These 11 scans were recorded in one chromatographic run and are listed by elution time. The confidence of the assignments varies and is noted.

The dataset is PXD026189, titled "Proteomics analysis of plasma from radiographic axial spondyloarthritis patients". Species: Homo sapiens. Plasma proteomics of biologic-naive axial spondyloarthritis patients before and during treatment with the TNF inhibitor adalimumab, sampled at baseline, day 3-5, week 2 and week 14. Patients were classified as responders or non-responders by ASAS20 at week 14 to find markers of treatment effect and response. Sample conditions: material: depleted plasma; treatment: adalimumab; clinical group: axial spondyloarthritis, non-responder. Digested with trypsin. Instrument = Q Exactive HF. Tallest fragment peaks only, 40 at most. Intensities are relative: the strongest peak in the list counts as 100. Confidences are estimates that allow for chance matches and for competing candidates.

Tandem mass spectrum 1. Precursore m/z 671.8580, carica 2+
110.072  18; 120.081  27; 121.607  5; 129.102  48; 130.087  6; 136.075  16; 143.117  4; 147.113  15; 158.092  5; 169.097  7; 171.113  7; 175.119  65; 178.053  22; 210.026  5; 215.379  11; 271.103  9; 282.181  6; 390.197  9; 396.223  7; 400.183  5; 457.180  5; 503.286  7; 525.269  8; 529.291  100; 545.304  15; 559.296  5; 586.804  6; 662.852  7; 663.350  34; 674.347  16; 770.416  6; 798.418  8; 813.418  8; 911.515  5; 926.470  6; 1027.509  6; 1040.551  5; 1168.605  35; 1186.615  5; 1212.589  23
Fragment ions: {"175.119": "y1+ +R", "545.304": "y4+ +LQQ[Deamidated]", "674.347": "y5+ +E", "529.291": "y8++ +NLR", "586.804": "y9++ +D", "171.113": "b2+ +IG", "400.183": "b4+ +DN", "798.418": "b7+ +LRE", "1168.605": "b10+ +LQQ[Deamidated]", "158.092": "y1-NH3+", "813.418": "y6-NH3+", "1040.551": "y8-NH3+", "1212.589": "y10-NH3+", "143.117": "a2+", "770.416": "a7+", "662.852": "p-H2O++", "663.350": "p-NH3++"}
First choice: IGDNLRELQQ[Deamidated]R, probability 0.90 or IGDNLRELQ[Deamidated]QR, probability 0.05
Modified residues: deamidation on Q10 | Molecular formula: C55H95N19O20 | Precursor mass error: +1.0 ppm | Explained intensity: 58% | Observed mass: 1341.701 Da

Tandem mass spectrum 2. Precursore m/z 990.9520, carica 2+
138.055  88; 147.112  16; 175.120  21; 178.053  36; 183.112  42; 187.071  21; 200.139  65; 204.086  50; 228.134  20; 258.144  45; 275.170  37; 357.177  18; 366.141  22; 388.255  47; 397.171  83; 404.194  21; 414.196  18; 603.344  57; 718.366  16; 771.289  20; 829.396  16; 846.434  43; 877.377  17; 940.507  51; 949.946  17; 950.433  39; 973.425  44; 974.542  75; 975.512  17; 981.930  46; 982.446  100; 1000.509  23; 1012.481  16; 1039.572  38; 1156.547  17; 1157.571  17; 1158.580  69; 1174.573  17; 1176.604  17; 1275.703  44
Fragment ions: {"147.112": "y1+ +K", "275.170": "y2+ +Q", "388.255": "y3+ +L", "603.344": "y5+ +SQ", "718.366": "y6+ +D", "846.434": "y7+ +Q", "1176.604": "y9+ +W[Oxidation]K", "877.377": "y14++", "228.134": "b2+ +QV", "357.177": "b3+ +E", "414.196": "b4+ +G", "258.144": "y2-NH3+", "829.396": "y7-NH3+", "1158.580": "y9-H2O+", "397.171": "b4-NH3+", "200.139": "a2+", "982.446": "p-NH3++", "187.071": "int EG"}
First choice: QVEGM[Oxidation]EDW[Oxidation]KQDSQLQK, probability 0.70 or other, probability 0.30
Observed mass: 1979.889 Da

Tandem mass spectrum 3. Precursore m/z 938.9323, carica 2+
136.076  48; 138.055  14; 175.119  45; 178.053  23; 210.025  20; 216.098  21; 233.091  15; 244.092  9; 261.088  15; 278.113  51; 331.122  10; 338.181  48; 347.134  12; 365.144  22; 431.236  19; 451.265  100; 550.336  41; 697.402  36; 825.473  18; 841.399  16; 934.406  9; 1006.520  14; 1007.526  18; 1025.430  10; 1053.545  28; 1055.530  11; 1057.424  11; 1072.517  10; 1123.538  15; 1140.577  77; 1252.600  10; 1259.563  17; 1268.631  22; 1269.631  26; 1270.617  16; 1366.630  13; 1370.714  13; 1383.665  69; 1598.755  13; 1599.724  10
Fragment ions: {"175.119": "y1+ +R", "338.181": "y2+ +Y", "451.265": "y3+ +L", "550.336": "y4+ +V", "697.402": "y5+ +F", "1053.545": "y8+ +NNQ", "1140.577": "y9+ +S", "1269.631": "y10+ +Q[Deamidated]", "1383.665": "y11+ +N", "1598.755": "y13+ +SQ", "278.113": "b2+ +YN", "365.144": "b3+ +S", "1252.600": "y10-NH3+", "1366.630": "y11-NH3+", "261.088": "b2-NH3+", "347.134": "b3-H2O+", "216.098": "int SQ", "244.092": "int NQ[Deamidated]", "331.122": "int NQ[Deamidated]S", "136.076": "immonium Y"}
First choice: YNSQNQ[Deamidated]SNNQFVLYR at M+1, probability 0.90
Modified residues: deamidation on Q6 | Molecular formula: C81H118N24O28 | Explained intensity: 70% | Observed mass: 1875.850 Da (M+1 peak)

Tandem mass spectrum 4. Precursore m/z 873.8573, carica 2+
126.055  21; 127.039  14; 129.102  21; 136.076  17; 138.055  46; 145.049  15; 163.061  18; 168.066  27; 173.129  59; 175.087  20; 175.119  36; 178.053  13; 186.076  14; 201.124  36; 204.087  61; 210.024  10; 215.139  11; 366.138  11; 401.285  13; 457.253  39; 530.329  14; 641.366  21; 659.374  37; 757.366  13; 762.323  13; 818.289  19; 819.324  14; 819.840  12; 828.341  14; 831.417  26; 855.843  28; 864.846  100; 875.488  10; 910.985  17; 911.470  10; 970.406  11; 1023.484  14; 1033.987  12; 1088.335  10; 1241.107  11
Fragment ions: {"175.119": "y1+ +R", "401.285": "y3+ +LL", "530.329": "y4+ +E", "659.374": "y5+ +E", "831.417": "y7+ +GD", "1088.335": "b10+", "641.366": "y5-H2O+", "757.366": "y6-NH3+", "864.846": "p-H2O++", "136.076": "immonium Y"}
First choice: EYC[Carbamidomethyl]GVPGDGDEELLR with a potassium ion in place of a proton (+37.956 Da); the site is not settled, probability 0.40 or other, probability 0.60
Observed mass: 1745.700 Da

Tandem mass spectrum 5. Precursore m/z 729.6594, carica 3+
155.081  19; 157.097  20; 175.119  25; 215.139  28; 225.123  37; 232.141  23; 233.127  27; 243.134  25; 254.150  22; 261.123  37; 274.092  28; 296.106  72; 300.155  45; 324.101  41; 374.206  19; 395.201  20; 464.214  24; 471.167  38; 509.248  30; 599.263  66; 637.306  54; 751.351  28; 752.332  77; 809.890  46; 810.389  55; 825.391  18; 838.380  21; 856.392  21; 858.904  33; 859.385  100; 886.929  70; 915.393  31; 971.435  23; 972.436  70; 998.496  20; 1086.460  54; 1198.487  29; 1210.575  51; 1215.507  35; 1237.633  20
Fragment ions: {"175.119": "y1+ +R", "232.141": "y2+ +G", "395.201": "y3+ +Y", "509.248": "y4+ +N", "637.306": "y5+ +Q", "751.351": "y6+ +N", "971.435": "y8+ +GY", "1086.460": "y9+ +N[Deamidated]", "1215.507": "y10+ +E", "599.263": "b4+", "859.385": "b6+ +PY", "1198.487": "y10-NH3+", "374.206": "int PYL", "471.167": "int C[Carbamidomethyl]YF"}
First choice: KC[Carbamidomethyl]YFPYLEN[Deamidated]GYNQNYGR, probability 0.55 or KC[Carbamidomethyl]YFPYLENGYN[Deamidated]QNYGR, probability 0.45
Observed mass: 2185.956 Da

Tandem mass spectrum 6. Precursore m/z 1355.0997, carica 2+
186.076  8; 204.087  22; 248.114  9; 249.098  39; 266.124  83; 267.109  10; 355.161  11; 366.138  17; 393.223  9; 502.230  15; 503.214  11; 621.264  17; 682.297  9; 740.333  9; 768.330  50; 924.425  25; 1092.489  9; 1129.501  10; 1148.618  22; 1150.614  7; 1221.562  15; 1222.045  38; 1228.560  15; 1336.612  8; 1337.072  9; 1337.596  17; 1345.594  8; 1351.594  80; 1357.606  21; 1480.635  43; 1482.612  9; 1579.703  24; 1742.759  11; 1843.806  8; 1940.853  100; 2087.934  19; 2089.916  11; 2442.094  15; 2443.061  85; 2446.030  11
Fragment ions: {"393.223": "y3+ +AFR", "682.297": "y5+ +C[Carbamidomethyl]E", "924.425": "y7+ +EI", "1351.594": "y11+", "1480.635": "y12+ +E", "1579.703": "y13+ +V", "1742.759": "y14+ +Y", "1843.806": "y15+ +T", "1940.853": "y16+ +P", "2087.934": "y17+ +F", "2443.061": "y20+ +PQ[Deamidated]E", "1222.045": "y20++", "266.124": "b2+ +HQ", "621.264": "b5+ +PQ[Deamidated]E", "768.330": "b6+ +F", "1129.501": "b9+ +PTY", "1228.560": "b10+ +V", "1357.606": "b11+ +E", "248.114": "b2-H2O+", "249.098": "b2-NH3+", "740.333": "a6+", "1345.594": "p-H2O++", "355.161": "int QPQ[Deamidated]", "503.214": "int PQ[Deamidated]EF"}
First choice: HQPQ[Deamidated]EFPTYVEPTNDEIC[Carbamidomethyl]EAFR at M+1, probability 0.90
Modified residues: deamidation on Q4 and carbamidomethylation on C18 | Molecular formula: C119H170N30O41S | Explained intensity: 78% | Observed mass: 2708.185 Da (M+1 peak)

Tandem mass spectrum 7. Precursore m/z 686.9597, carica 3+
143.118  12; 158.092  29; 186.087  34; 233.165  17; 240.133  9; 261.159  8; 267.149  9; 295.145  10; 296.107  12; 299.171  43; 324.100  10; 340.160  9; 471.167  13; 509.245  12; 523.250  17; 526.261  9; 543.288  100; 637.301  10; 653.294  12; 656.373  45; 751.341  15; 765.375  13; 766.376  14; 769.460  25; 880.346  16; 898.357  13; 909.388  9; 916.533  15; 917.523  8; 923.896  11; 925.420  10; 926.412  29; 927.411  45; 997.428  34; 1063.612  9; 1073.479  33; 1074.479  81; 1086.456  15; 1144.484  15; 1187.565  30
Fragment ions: {"509.245": "y4+", "637.301": "y5+ +Q", "751.341": "y6+ +N", "1086.456": "y9+ +N[Deamidated]GY", "324.100": "b2+ +C[Carbamidomethyl]Y", "471.167": "b3+ +F", "158.092": "y1-NH3+", "296.107": "a2+"}
First choice: C[Carbamidomethyl]YFPYLEN[Deamidated]GYNQNYGR, probability 0.40 or other, probability 0.60
Observed mass: 2057.857 Da

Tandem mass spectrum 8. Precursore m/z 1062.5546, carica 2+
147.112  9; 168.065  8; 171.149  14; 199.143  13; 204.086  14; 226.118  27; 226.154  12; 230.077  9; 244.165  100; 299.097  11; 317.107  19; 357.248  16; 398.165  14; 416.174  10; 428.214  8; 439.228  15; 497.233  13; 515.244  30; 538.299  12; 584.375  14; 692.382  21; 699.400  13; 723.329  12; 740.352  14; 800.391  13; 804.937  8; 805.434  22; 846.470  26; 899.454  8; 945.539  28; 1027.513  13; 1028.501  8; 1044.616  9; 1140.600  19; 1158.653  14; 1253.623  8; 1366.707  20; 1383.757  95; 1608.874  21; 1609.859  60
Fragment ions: {"147.112": "y1+ +K", "244.165": "y2+ +P", "357.248": "y3+ +I", "584.375": "y5+ +VQ", "699.400": "y6+ +D", "846.470": "y7+ +F", "945.539": "y8+ +V", "1044.616": "y9+ +V", "1158.653": "y10+ +N", "1383.757": "y12+ +PQ", "692.382": "y12++", "1608.874": "y14+ +PQ", "804.937": "y14++", "199.143": "b2+ +VV", "428.214": "b4+ +N[Deamidated]N", "515.244": "b5+ +S", "740.352": "b7+ +PQ", "226.154": "y2-H2O+", "497.233": "b5-H2O+", "723.329": "b7-NH3+", "171.149": "a2+", "226.118": "int PQ", "230.077": "int N[Deamidated]N", "299.097": "int N[Deamidated]NS-H2O", "317.107": "int N[Deamidated]NS", "416.174": "int VN[Deamidated]NS", "439.228": "int PQNV", "538.299": "int PQNVV", "805.434": "y14++ isotope"}
First choice: VVN[Deamidated]NSPQPQNVVFDVQIPK at M+1, probability 0.55 or VVN[Deamidated]NSPQ[Deamidated]PQNVVFDVQIPK, probability 0.25 or VVNN[Deamidated]SPQ[Deamidated]PQNVVFDVQIPK, probability 0.10
Observed mass: 2123.095 Da (M+1 peak)

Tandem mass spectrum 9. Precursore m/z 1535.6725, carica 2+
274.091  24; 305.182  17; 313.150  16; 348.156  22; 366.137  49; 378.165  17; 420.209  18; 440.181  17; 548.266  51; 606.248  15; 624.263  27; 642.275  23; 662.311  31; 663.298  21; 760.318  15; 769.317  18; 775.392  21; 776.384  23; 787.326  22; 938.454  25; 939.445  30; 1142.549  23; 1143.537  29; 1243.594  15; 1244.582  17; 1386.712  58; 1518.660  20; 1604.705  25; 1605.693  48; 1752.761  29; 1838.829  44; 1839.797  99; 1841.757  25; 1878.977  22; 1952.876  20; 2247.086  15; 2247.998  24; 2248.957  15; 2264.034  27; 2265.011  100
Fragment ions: {"305.182": "y3+ +SAK", "420.209": "y4+ +D", "548.266": "y6+ +GA", "663.298": "y7+ +N[Deamidated]", "776.384": "y8+ +L", "939.445": "y9+ +Y", "1143.537": "y11+ +GF", "1244.582": "y12+ +T", "1518.660": "y14+ +C[Carbamidomethyl]N", "1605.693": "y15+ +S", "1752.761": "y16+ +F", "1839.797": "y17+ +S", "1952.876": "y18+ +I", "2265.011": "y21+ +PNT", "642.275": "b5+", "2247.998": "y21-NH3+", "348.156": "b3-H2O+", "624.263": "b5-H2O+", "787.326": "b6-H2O+", "313.150": "int PNT", "378.165": "int TFE", "440.181": "int FEY"}
First choice: YTTFEYPNTISFSC[Carbamidomethyl]NTGFYLN[Deamidated]GADSAK at M+1, probability 0.90
Modified residues: carbamidomethylation on C14 and deamidation on N21 | Molecular formula: C138H193N31O47S | Explained intensity: 60% | Observed mass: 3069.330 Da (M+1 peak)

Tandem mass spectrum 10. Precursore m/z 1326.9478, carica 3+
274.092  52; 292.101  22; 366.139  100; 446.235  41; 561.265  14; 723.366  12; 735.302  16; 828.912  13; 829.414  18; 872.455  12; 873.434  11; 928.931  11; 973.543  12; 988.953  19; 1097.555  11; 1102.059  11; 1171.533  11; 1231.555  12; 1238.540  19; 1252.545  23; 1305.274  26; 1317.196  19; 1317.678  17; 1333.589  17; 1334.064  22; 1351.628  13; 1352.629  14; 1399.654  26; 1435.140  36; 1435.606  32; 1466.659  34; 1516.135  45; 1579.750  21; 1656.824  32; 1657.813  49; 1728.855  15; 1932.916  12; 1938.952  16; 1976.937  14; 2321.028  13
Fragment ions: {"446.235": "y4+", "561.265": "y5+ +N[Deamidated]", "873.434": "y8+ +QLA", "723.366": "y13++", "1657.813": "y15+ +PD", "829.414": "y15++", "1728.855": "y16+ +A", "1932.916": "y18+ +GF", "735.302": "b6+", "1238.540": "b11+", "1351.628": "b12+ +L", "1466.659": "b13+ +D", "1579.750": "b14+ +I", "2321.028": "b21+", "1305.274": "p-CH4SO+++", "1352.629": "b12+ isotope"}
First choice: YRGDQDATMSILDISMM[Oxidation]TGFAPDTDDLKQLAN[Deamidated]GVDR at M+1, probability 0.90
Modified residues: oxidation on M17 and deamidation on N32 | Molecular formula: C166H265N45O62S3 | Explained intensity: 36% | Observed mass: 3977.822 Da (M+1 peak)

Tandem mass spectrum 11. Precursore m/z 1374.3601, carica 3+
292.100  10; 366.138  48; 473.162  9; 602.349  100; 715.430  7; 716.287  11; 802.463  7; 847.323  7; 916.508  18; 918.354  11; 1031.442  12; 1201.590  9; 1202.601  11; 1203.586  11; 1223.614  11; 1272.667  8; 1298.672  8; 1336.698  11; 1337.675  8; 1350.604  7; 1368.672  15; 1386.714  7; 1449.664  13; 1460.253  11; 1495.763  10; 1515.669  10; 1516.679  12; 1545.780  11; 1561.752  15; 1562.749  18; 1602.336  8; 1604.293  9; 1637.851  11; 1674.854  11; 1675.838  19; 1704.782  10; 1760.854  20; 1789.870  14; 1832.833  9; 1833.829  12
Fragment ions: {"602.349": "y6+", "715.430": "y7+ +L", "802.463": "y8+ +S", "916.508": "y9+ +N", "1272.667": "y12+ +EQV", "1561.752": "y14+ +C[Carbamidomethyl]E", "1674.854": "y15+ +I", "1789.870": "y16+ +D", "1223.614": "y22++", "1336.698": "y24++ +LI", "1545.780": "y28++", "1602.336": "y29++ +L", "1637.851": "y30++ +A", "473.162": "b4+", "716.287": "b6+ +KD", "847.323": "b7+ +M", "918.354": "b8+ +A", "1031.442": "b9+ +L", "1350.604": "b12+ +TAF", "1449.664": "b13+ +V", "1562.749": "b14+ +L", "1675.838": "b15+ +I", "1368.672": "p-NH3+++"}
First choice: N[Deamidated]NNEKDMALTAFVLISLQEAKDIC[Carbamidomethyl]EEQVNSLPGSITK, probability 0.40 or NN[Deamidated]NEKDMALTAFVLISLQEAKDIC[Carbamidomethyl]EEQVNSLPGSITK, probability 0.30 or NNN[Deamidated]EKDMALTAFVLISLQEAKDIC[Carbamidomethyl]EEQVNSLPGSITK, probability 0.15
Observed mass: 4120.058 Da